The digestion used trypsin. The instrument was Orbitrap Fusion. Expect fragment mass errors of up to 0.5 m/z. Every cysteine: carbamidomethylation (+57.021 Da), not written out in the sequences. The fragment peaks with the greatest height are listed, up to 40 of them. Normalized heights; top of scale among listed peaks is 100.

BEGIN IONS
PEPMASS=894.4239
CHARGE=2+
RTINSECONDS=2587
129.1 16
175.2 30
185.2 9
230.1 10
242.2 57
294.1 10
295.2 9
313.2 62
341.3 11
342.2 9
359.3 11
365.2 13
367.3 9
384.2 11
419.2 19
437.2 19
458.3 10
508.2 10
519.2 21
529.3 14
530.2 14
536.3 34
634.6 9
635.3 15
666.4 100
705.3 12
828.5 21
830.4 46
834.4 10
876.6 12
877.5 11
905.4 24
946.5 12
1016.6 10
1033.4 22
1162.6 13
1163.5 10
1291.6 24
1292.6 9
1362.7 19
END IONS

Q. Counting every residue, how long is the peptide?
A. Residues: 17.

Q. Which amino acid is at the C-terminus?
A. R = arginine.

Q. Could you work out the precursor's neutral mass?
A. 1786.833 Da [(m/z − 1.00728) × 2].

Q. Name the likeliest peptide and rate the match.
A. LQALAEEQAEADASADR
Posterior probability: 99%
Close rivals: none

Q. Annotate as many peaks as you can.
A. y1 (175.2), b2 (242.2), b3 (313.2), y10-H2O^2 (508.2), y5 (519.2), y7 (705.3), y8 (834.4), y9 (905.4), y10-NH3 (1016.6), y10 (1033.4), y11 (1162.6), y11 isotope (1163.5), y12 (1291.6), y12 isotope (1292.6), y13 (1362.7)